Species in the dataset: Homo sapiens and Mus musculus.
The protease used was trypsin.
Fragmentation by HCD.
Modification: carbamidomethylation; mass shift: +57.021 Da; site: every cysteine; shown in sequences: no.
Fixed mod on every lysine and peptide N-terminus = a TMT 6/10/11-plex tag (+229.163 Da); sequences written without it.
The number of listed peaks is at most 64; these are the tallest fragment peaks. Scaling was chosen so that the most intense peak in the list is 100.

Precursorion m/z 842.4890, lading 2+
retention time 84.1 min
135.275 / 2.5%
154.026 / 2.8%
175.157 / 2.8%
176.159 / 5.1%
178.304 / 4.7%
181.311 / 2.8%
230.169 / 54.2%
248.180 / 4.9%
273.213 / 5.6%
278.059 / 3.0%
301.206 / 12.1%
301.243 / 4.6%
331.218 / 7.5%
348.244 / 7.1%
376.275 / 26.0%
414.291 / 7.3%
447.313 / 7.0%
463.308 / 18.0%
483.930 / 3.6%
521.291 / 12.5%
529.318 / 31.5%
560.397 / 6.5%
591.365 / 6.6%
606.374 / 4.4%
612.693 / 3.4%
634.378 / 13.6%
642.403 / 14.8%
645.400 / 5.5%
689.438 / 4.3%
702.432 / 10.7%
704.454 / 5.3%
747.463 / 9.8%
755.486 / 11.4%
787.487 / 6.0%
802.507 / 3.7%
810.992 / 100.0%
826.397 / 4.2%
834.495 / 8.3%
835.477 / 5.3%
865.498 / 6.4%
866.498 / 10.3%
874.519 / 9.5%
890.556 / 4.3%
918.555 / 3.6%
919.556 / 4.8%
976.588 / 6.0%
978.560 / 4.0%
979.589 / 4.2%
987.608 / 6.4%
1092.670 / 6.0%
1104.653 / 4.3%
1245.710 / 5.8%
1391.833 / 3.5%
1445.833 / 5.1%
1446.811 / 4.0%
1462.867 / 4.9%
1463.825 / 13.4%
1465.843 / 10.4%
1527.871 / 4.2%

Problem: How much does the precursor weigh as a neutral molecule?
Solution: 1682.963 Da. Working: subtract the proton mass 1.00728 from the m/z, then multiply by 2.

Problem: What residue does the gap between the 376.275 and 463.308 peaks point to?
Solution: It works out to 87.033, which fits serine (S) (residue mass 87.032).

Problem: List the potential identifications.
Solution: ALDLLYGM[Oxidation]VSK
Certainty: almost certain, 99%

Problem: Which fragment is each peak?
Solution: 230.169 -> cleaved tag, 273.213 -> a_1, 301.206 -> b_1, 376.275 -> y_1, 414.291 -> b_2, 463.308 -> y_2, 529.318 -> b_3, 642.403 -> b_4, 702.432 -> y_5-CH4SO, 755.486 -> b_5, 865.498 -> y_6-CH4SO, 890.556 -> a_6, 918.555 -> b_6

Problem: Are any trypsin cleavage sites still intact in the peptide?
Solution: Missed sites: 0.

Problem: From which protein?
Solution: AP-3 complex subunit delta-1 (AP3D1, O14617, Homo sapiens), residues 360 to 370 (other genes whose proteins hold it: 1).